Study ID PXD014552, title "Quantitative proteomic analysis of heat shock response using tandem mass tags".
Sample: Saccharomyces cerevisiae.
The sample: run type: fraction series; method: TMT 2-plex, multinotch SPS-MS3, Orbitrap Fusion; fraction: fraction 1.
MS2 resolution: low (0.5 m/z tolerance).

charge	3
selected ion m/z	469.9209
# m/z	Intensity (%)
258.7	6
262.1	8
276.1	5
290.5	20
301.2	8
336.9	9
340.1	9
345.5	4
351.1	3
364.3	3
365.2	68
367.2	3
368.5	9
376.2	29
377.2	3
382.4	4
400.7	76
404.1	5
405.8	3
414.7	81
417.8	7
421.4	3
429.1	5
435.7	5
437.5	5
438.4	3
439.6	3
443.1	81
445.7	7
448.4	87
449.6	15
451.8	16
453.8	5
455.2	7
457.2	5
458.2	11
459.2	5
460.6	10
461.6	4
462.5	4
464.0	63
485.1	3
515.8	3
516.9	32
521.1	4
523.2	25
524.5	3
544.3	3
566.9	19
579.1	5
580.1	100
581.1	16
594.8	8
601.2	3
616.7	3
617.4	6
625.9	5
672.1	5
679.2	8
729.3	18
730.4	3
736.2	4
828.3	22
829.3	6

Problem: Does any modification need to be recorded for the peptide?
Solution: Yes. The peptide carries the following: a TMT 6/10/11-plex tag on the N-terminus, oxidation on M3, oxidation on M8 and a TMT 6/10/11-plex tag on K9.

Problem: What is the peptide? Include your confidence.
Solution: [TMT6plex]-HSM[Oxidation]AGVGM[Oxidation]K[TMT6plex]
Assignment confidence: 0.99
Other candidates: none found

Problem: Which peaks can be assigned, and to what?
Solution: 376.2: y1 | 523.2: y2 | 262.1: y2²⁺ | 580.1: y3 | 290.5: y3²⁺ | 679.2: y4 | 340.1: y4²⁺ | 368.5: y5²⁺ | 404.1: y6²⁺ | 521.1: y8²⁺ | 367.2: b1 | 601.2: b3 | 672.1: b4 | 336.9: b4²⁺ | 729.3: b5 | 365.2: b5²⁺ | 828.3: b6 | 414.7: b6²⁺ | 443.1: b7²⁺ | 516.9: b8²⁺ | 464.0: prec-H2O³⁺ | 377.2: y1 13C | 581.1: y3 13C | 730.4: b5 13C | 829.3: b6 13C